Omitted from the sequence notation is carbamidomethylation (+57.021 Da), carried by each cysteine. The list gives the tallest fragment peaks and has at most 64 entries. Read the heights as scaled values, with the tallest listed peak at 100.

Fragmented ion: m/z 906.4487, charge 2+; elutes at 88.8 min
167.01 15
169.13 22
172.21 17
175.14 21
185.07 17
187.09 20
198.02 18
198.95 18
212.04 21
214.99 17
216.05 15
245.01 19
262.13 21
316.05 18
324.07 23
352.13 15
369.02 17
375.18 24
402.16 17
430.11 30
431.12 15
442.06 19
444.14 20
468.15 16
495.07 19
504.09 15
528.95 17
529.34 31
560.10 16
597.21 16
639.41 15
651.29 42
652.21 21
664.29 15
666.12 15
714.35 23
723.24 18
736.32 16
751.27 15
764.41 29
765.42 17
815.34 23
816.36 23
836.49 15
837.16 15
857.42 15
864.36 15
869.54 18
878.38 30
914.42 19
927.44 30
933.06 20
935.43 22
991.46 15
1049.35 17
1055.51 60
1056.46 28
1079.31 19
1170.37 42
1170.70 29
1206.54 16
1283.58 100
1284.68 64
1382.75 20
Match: [Carbamyl]-GNTNVLDQYIFELSR, 0.85; none of these, 0.15
PTMs: carbamylation on the N-terminus | Elemental formula: C79H122N22O27 | Calculated mass: 1810.8850 Da | Matched intensity: 48% | Bond coverage: 13 of 14 | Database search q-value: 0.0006 | Stretches of unproven order: G1-N2
Labelled peaks: {"y(10)": 1283.58, "y(10) 13C": 1284.68, "y(8)": 1055.51, "y(5)": 651.29, "y(9)": 1170.37, "b(5)": 529.34, "b(4)": 430.11, "y(7)": 927.44, "y(6)": 764.41, "y(8) 13C": 1056.46, "y(3)": 375.18, "y(2)": 262.13, "y(5) 13C": 652.21, "y(1)": 175.14, "a(2)": 187.09, "y(11)": 1382.75, "b(2)-NH3": 198.02, "b(3)": 316.05, "b(2)": 214.99, "a(4)": 402.16, "y(6) 13C": 765.42, "y(4)": 504.09, "a(8)": 857.42}

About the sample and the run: Proteolytic enzyme: trypsin. Precursor fragmentation: HCD. Fragment tolerance: 0.5 m/z.